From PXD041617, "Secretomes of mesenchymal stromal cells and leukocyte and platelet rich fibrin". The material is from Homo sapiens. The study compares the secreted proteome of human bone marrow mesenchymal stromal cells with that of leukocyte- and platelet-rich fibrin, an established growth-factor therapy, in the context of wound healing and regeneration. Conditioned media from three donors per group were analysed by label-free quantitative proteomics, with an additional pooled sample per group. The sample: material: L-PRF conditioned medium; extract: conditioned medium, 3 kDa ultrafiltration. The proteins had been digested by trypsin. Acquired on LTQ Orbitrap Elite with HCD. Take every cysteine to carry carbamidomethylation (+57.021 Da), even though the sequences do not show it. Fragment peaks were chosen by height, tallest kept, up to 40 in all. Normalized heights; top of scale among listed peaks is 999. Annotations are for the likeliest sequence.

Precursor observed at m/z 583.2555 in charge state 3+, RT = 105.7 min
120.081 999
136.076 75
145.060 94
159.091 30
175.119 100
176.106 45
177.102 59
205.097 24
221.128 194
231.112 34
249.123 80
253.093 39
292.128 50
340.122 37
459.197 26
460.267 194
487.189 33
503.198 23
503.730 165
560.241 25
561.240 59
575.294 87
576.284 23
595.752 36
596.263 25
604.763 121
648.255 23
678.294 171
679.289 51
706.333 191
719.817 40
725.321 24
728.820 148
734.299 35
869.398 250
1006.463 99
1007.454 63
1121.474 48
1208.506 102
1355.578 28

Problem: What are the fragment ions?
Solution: 120.081 = imm. F; 136.076 = imm. Y; 145.060 = b_2; 159.091 = imm. W; 175.119 = y_1; 177.102 = int GF-CO; 205.097 = int GF; 221.128 = int FT-CO; 231.112 = int FT-H2O; 249.123 = int FT; 253.093 = int DH; 292.128 = b_3; 340.122 = int SDH; 460.267 = y_3; 503.730 = y_7++; 561.240 = y_8++; 575.294 = y_4; 595.752 = y_9-H2O++; 604.763 = y_9++; 678.294 = y_10++; 706.333 = y_5; 719.817 = y_11-H2O++; 728.820 = y_11++; 869.398 = y_6; 1006.463 = y_7; 1121.474 = y_8; 1208.506 = y_9; 1355.578 = y_10

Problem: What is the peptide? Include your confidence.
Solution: SGFTFSDHYMDWVR
Confidence in the match: confident, 99%

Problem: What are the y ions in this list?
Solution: y1, y3, y4, y5, y6, y7, y8, y9, y10 and y11.